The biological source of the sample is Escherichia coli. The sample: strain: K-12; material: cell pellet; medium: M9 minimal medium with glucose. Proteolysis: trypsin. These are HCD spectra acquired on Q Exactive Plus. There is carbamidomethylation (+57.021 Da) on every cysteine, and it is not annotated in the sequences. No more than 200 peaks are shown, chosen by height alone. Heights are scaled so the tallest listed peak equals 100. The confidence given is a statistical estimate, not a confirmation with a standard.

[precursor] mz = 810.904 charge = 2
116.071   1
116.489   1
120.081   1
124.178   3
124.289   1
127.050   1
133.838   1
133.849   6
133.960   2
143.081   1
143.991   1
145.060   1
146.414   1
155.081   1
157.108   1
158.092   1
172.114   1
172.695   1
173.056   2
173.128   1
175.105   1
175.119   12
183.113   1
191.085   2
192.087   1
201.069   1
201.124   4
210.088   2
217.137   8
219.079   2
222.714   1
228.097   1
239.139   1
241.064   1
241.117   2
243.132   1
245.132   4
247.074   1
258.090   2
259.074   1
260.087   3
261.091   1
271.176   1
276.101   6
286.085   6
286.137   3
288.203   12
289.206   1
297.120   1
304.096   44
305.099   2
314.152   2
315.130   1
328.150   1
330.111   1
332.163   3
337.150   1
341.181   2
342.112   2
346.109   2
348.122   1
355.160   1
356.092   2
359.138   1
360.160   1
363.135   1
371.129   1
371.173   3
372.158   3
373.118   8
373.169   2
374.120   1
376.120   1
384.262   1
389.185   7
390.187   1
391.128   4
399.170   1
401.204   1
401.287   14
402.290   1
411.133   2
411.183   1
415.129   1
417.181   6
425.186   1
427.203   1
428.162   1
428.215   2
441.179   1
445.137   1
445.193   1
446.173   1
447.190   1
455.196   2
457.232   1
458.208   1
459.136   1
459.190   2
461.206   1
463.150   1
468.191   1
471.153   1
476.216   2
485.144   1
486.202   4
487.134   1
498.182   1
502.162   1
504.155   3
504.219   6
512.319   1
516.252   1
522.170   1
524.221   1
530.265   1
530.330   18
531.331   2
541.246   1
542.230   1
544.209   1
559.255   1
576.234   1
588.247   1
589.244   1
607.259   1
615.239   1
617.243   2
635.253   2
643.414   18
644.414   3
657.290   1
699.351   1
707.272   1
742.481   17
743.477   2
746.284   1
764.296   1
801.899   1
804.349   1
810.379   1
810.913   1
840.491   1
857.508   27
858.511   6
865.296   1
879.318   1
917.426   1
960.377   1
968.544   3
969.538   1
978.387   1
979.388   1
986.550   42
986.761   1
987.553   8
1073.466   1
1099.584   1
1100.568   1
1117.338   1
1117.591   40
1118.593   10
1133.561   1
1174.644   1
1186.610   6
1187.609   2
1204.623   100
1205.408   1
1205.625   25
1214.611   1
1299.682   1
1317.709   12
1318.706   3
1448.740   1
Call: GDMLSMEDVLEILR
Estimated confidence: very strong
Molecular formula: C68H117N17O24S2
Taxon: Escherichia coli
Order taken from the database: G1-D2
Labelled peaks: y10+ (1204.623); b3+ (304.096); y8+ (986.550); y9+ (1117.591); y7+ (857.508); y10+ isotope (1205.625); y4+ (530.330); y5+ (643.414); y6+ (742.481); y3+ (401.287); y2+ (288.203); y1+ (175.119); y11+ (1317.709); y9+ isotope (1118.593); int(ML-CO) (217.137); y8+ isotope (987.553); a4+ (389.185); y10-H2O+ (1186.610); b4+ (417.181); a3+ (276.101); b3-H2O+ (286.085); y7+ isotope (858.511); b5-H2O+ (486.202); int(ML) (245.132); int(LS) (201.124); y11+ isotope (1318.706); y5+ isotope (644.414); int(MLS) (332.163); y8-H2O+ (968.544); b6-H2O+ (617.243); int(SM) (219.079); int(SM-CO) (191.085); int(MLS-H2O) (314.152); b2+ (173.056); b3+ isotope (305.099); y10-H2O+ isotope (1187.609); y4+ isotope (531.331); b6+ (635.253); b4-H2O+ (399.170); int(DM) (247.074); b9+ (978.387); int(LS-CO) (173.128); y2-NH3+ (271.176); b7-H2O+ (746.284); b9-H2O+ (960.377); int(SME) (348.122); int(ME) (261.091); a2+ (145.060); int(LSME) (461.206); int(DML) (360.160); int(SMED) (463.150); y4-H2O+ (512.319); a6+ (607.259); y3+ isotope (402.290); b7+ (764.296); b8+ (879.318); y3-NH3+ (384.262); int(MED) (376.120); int(LS-H2O) (183.113); y12+ (1448.740); int(DMLS) (447.190); y9-H2O+ (1099.584); b9+ isotope (979.388); y1-NH3+ (158.092); b10-H2O+ (1073.466); a4+ isotope (390.187); int(EDVL) (457.232); parent-H2O++ (801.899); int(SME-H2O) (330.111); y1-H2O+ (157.108); int(SM-CO) isotope (192.087); y9-NH3+ (1100.568); int(SM-H2O) (201.069); y2+ isotope (289.206); int(LE) (243.132)